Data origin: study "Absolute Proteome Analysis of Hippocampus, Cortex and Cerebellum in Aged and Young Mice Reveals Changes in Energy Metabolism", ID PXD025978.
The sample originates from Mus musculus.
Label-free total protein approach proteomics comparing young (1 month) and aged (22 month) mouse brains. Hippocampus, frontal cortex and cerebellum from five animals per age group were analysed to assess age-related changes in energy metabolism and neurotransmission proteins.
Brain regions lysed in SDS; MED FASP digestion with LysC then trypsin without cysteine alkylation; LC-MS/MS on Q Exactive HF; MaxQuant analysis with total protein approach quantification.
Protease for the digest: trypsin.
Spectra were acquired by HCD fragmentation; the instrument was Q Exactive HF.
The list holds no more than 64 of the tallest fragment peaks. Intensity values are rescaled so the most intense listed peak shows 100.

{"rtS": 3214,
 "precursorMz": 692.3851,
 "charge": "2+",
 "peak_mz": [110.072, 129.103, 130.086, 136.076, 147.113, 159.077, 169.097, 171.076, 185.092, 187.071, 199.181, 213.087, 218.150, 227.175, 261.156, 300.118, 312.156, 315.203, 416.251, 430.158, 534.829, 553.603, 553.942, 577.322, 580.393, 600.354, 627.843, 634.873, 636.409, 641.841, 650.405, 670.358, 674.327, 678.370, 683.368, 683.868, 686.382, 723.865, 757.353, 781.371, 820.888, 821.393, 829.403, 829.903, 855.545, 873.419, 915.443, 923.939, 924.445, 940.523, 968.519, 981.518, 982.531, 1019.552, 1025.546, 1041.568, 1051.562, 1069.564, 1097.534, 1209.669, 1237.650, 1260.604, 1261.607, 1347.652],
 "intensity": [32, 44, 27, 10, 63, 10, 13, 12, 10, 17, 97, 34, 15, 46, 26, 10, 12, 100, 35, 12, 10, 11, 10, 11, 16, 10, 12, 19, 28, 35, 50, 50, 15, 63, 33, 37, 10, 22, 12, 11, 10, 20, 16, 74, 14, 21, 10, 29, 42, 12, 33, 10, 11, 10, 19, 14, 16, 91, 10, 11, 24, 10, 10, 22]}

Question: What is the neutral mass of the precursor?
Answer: 1382.756 Da, obtained as 2 × (m/z − 1.00728).

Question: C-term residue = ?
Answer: That is lysine (K).

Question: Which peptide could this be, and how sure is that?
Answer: DAENVGRLITPAK
Estimated confidence: firm

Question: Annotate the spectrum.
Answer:
147.113  y1+
218.150  y2+
315.203  y3+
416.251  y4+
855.545  y8+
534.829  y10++
634.873  y12++
187.071  b2+
430.158  b4+
968.519  b9+
1069.564  b10+
1237.650  b12+
129.103  y1-H2O+
130.086  y1-NH3+
1051.562  b10-H2O+
159.077  a2+
940.523  a9+
1041.568  a10+
683.868  precursor-NH3++

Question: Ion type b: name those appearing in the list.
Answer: b2, b4, b9, b10 and b12.